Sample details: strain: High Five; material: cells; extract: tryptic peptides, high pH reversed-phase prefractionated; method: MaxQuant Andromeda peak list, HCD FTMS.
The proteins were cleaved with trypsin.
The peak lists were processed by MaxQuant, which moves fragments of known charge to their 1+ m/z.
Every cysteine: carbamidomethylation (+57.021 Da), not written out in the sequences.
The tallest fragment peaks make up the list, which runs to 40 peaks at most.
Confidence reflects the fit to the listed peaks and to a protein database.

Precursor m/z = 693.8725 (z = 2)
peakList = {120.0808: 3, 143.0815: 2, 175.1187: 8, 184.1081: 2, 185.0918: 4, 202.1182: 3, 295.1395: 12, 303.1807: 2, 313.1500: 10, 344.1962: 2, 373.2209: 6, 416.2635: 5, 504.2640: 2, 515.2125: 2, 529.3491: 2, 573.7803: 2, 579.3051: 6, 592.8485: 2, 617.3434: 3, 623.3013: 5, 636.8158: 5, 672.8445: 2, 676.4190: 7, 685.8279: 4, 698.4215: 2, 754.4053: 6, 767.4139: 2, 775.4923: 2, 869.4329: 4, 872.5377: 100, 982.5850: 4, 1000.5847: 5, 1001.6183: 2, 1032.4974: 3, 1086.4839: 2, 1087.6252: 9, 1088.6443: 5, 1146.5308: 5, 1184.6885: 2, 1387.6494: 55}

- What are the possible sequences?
  * SDPSQPVFLLQR, 99%

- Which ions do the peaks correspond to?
  175.1187: y1 +R
303.1807: y2 +Q
416.2635: y3 +L
529.3491: y4 +L
676.4190: y5 +F
775.4923: y6 +V
872.5377: y7 +P
1000.5847: y8 +Q
1087.6252: y9 +S
1184.6885: y10 +P
592.8485: y10^2
515.2125: b5
185.0918: int. PS
295.1395: int. PSQ-H2O
313.1500: int. PSQ
344.1962: int. PVF
120.0808: imm F

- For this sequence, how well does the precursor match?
  The calculated m/z equals 693.8724; accordingly, the error equals +0.1 ppm.

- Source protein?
  Uncharacterized protein LOC113508730 (LOC113508730, A0A7E5X318, Trichoplusia ni), residues 537 to 548.